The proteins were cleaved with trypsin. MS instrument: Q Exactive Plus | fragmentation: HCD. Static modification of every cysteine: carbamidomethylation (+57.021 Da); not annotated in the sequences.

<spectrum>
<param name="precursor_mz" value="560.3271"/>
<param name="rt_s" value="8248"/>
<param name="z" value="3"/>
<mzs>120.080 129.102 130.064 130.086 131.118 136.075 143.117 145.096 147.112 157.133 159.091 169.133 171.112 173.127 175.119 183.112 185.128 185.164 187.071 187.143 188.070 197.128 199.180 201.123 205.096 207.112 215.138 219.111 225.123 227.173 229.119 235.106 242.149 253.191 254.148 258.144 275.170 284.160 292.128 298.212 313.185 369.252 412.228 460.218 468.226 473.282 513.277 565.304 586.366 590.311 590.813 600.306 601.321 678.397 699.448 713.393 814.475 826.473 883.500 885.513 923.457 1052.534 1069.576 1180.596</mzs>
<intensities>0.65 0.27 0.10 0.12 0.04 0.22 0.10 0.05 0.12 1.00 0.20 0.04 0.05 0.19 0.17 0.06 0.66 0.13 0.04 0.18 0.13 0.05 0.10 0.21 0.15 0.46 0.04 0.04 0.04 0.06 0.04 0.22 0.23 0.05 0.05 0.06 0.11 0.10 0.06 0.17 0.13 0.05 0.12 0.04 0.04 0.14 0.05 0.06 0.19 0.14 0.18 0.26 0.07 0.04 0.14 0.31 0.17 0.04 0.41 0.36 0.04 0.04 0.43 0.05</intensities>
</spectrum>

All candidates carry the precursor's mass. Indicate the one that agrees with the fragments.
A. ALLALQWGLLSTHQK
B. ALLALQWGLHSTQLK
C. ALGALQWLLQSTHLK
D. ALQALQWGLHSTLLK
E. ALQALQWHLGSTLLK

Answer: A

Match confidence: 99%
Fragment annotation:
* 147.112 = y1 +K
* 275.170 = y2 +Q
* 412.228 = y3 +H
* 513.277 = y4 +T
* 600.306 = y5 +S
* 713.393 = y6 +L
* 826.473 = y7 +L
* 883.500 = y8 +G
* 1069.576 = y9 +W
* 185.128 = b2 +AL
* 298.212 = b3 +L
* 369.252 = b4 +A
* 129.102 = y1-H2O
* 130.086 = y1-NH3
* 258.144 = y2-NH3
* 1180.596 = y10-NH3
* 590.311 = y10-H2O^2
* 590.813 = y10-NH3^2
* 157.133 = a2
* 143.117 = GL-CO internal
* 171.112 = GL internal
* 173.127 = LS-CO internal
* 183.112 = LS-H2O internal
* 199.180 = LL-CO internal
* 201.123 = LS internal
* 227.173 = LL internal
* 242.149 = LQ internal
* 313.185 = ALQ internal
* 159.091 = immonium W